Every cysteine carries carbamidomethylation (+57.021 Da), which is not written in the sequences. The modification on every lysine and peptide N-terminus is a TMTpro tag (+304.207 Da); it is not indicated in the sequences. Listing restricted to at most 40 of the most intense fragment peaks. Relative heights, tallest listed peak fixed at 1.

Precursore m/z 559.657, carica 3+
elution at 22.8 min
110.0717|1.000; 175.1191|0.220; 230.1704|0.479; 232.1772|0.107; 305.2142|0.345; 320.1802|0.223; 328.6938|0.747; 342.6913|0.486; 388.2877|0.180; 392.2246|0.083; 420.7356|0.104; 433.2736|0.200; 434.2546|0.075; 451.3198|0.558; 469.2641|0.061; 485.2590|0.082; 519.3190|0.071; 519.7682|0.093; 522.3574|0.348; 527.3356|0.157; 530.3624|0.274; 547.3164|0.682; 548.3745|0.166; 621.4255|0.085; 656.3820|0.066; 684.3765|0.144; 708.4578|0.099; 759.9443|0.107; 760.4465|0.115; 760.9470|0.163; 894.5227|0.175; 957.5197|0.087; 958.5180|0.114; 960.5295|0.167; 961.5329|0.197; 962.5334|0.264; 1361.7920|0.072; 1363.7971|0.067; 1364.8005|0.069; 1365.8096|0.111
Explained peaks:
y1: 451.3198
y2: 522.3574
y3: 621.4255
y4: 708.4578
y6: 894.5227
b1: 433.2736
b2: 547.3164
b3: 684.3765
b3++: 342.6913
b4++: 392.2246
b5++: 420.7356
b6++: 485.2590
b7-H2O++: 519.7682
a2: 519.3190
a3: 656.3820
imm(H): 110.0717
intact tag: 305.2142
Hits:
  QNHVGESVAK: 0.99
Formula: C60[13C]14H123N17[15N]4O22; Explained intensity: 52%; Backbone bonds with an ion: 9 of 9; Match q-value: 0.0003; Precursor neutral mass: 1675.949 Da; Residues whose order the peaks leave open: none

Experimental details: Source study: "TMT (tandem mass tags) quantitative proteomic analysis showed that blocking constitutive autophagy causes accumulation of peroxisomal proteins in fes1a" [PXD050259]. organism=Arabidopsis thaliana. Experimental condition: material: seedlings; medium: MS solid medium. Peptides were generated by digestion with trypsin. Tandem mass spectra were obtained on Q Exactive HF by means of HCD fragmentation.